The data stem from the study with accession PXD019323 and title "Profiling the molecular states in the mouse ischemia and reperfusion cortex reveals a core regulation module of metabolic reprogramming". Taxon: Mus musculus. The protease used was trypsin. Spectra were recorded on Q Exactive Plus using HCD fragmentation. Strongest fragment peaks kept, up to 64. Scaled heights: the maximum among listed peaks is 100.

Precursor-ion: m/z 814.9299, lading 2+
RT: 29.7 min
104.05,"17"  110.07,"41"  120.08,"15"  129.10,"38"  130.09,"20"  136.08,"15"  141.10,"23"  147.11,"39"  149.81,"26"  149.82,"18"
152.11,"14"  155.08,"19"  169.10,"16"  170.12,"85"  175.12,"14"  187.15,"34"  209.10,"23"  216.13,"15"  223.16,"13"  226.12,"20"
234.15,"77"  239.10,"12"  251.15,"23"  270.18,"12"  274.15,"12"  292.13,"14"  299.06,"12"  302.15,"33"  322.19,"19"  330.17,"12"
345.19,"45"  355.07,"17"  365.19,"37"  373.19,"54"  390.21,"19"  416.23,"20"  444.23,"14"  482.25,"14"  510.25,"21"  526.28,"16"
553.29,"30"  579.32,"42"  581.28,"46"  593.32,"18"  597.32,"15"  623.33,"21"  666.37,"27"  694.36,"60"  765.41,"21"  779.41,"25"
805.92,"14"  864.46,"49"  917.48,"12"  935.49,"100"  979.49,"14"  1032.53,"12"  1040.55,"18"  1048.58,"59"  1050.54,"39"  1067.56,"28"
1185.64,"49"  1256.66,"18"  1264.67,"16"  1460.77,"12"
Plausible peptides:
* APGFAHLAGLDK[+86.0368]MSK (90%)
Theoretical neutral mass: 1627.8392 Da
From protein: NADH dehydrogenase [ubiquinone] iron-sulfur protein 2, mitochondrial (Ndufs2, Q91WD5)
Location: 426-440
Species: Mus musculus
Precursor neutral mass: 1627.845 Da
Residues whose order the peaks leave open: G9-D11
Matched peaks: 234.15 [y2], 694.36 [b7], 1048.58 [y9], 373.19 [b4], 1185.64 [y10], 864.46 [y7], 581.28 [b6], 345.19 [a4], 579.32 [y4], 110.07 [H immonium], 1050.54 [b11], 147.11 [y1], 129.10 [y1-H2O], 365.19 [y3], 302.15 [internal PGF], 553.29 [a6], 666.37 [a7], 779.41 [y14++], 251.15 [internal HL], 209.10 [internal AH], 141.10 [a2], 510.25 [internal PGFAH], 623.33 [internal PGFAHL], 765.41 [b8], 226.12 [b3], 416.23 [a5], 130.09 [y1-NH3], 322.19 [internal AHL], 155.08 [internal PG], 1256.66 [y11], 593.32 [y10++], 104.05 [M immonium], 1264.67 [b12], 169.10 [b2], 216.13 [y2-H2O], 120.08 [F immonium], 444.23 [b5], 805.92 [p-H2O++], 223.16 [internal HL-CO], 1032.53 [b11-H2O], 330.17 [internal DK[+86.0368]], 917.48 [y8-H2O], 1460.77 [y13]